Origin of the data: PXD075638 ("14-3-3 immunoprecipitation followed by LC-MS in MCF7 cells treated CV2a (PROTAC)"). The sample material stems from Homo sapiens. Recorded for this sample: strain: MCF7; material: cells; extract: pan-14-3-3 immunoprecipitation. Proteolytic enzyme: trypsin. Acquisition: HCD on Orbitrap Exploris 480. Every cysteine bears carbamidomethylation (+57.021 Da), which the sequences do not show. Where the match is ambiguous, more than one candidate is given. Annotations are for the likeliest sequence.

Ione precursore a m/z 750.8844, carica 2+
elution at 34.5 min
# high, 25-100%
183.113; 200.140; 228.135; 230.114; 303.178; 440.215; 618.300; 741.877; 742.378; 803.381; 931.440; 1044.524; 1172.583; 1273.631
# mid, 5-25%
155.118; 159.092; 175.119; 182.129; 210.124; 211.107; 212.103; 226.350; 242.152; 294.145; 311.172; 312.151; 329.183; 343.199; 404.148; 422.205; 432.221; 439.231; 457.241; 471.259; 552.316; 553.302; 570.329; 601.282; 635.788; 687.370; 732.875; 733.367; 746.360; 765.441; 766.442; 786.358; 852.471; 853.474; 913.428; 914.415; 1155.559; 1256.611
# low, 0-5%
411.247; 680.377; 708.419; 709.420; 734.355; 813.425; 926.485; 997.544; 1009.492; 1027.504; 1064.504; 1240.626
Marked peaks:
ion	m/z
y1 +R	175.119
y2 +Q	303.178
y3 +E	432.221
y4 +W	618.300
y5 +Q	746.360
y6 +G	803.381
y7 +Q	931.440
y8 +L	1044.524
y9 +Q	1172.583
y10 +T	1273.631
b2 +QV	228.135
b3 +T	329.183
b4 +Q	457.241
b5 +L	570.329
y6-NH3	786.358
y7-H2O	913.428
y7-NH3	914.415
y8-NH3	1027.504
y9-NH3	1155.559
y10-NH3	1256.611
b2-H2O	210.124
b2-NH3	211.107
b3-H2O	311.172
b4-H2O	439.231
b4-NH3	440.215
b5-H2O	552.316
b5-NH3	553.302
b6-H2O	680.377
a2	200.140
precursor-H2O²⁺	741.877
int(TQ-H2O)	212.103
int(TQ)	230.114
int(QL)	242.152
int(TQL)	343.199
int(TQLQ)	471.259
immonium W	159.092
precursor-H2O²⁺+i	742.378
Best hit: QVTQLQGQWEQR, probability 0.99
Mods: none
Error: +4.1 ppm
Explained intensity: 83%
Cleavages seen: 10 of 11
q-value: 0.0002
Organism: Homo sapiens